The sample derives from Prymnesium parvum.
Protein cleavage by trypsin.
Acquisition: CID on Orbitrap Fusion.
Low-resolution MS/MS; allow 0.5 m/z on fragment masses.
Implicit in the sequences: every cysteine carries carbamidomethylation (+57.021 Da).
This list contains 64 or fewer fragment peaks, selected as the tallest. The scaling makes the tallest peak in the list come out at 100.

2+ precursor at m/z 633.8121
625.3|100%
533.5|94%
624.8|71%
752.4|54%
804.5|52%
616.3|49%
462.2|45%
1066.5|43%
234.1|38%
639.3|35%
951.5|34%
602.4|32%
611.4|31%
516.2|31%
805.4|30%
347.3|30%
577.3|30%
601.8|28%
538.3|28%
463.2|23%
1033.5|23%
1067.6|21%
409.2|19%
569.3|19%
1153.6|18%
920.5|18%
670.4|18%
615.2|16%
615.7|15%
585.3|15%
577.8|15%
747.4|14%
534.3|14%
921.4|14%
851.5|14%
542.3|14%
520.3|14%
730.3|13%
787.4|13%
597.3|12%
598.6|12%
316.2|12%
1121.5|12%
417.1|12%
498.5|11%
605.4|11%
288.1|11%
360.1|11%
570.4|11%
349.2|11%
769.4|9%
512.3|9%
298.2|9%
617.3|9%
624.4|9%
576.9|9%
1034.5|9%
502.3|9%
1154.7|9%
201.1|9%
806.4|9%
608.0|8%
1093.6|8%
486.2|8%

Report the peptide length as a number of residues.
12 residues long.

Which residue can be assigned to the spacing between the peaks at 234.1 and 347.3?
Peak-to-peak difference 113.2; matches leucine or isoleucine (L/I), residue mass 113.1.

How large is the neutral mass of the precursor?
Neutral mass = 2 × (m/z − 1.00728) = 1265.610 Da.

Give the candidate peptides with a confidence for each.
ISDM[+15.9949]GLTADISK [0.99]

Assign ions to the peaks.
201.1 b2, 234.1 y2, 288.1 a3, 298.2 b3-H2O, 316.2 b3, 347.3 y3, 462.2 y4, 463.2 b4, 520.3 b5, 577.3 y11++, 605.4 a6, 624.8 parent-H2O++, 747.4 y7, 787.4 b8-H2O, 804.5 y8, 920.5 b9, 951.5 y9, 1033.5 b10, 1034.5 b10 isotope, 1066.5 y10, 1067.6 y10 isotope, 1153.6 y11, 1154.7 y11 isotope